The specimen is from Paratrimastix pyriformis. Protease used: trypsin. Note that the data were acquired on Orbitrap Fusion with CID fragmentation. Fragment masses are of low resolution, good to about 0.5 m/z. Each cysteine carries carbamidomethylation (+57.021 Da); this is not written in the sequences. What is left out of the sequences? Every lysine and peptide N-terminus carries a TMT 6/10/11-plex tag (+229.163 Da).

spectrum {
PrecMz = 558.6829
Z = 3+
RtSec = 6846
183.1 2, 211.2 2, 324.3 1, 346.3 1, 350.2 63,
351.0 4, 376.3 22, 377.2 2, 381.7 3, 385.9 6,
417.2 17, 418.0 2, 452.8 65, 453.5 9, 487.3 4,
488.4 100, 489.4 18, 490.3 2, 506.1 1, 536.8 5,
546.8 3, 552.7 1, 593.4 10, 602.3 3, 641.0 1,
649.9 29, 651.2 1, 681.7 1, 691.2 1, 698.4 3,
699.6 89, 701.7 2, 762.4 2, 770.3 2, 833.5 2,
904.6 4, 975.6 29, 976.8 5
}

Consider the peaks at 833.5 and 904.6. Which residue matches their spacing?
Difference 71.1, in line with alanine (A) (residue mass 71.0).

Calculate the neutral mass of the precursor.
1673.027 Da; that is (m/z − 1.00728) times 3.

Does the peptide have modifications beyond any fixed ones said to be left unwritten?
No, nothing to report.

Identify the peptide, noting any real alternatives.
{"YLNAAAAAPLIK": "99%"}

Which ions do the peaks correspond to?
y4++ (350.2), y1 (376.3), y1 M+1 (377.2), y5++ (385.9), b6++ (417.2), b7++ (452.8), b8++ or b2-H2O (488.4), y2 (489.4), y2 M+1 (490.3), b9++ (536.8), b10++ (593.4), b11++ (649.9), y4 (699.6), b6 (833.5), b7 (904.6), b8 (975.6), b8 M+1 (976.8)

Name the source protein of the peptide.
Transporter (PAPYR_9565, A0ABQ8U837), residues 1087 to 1098.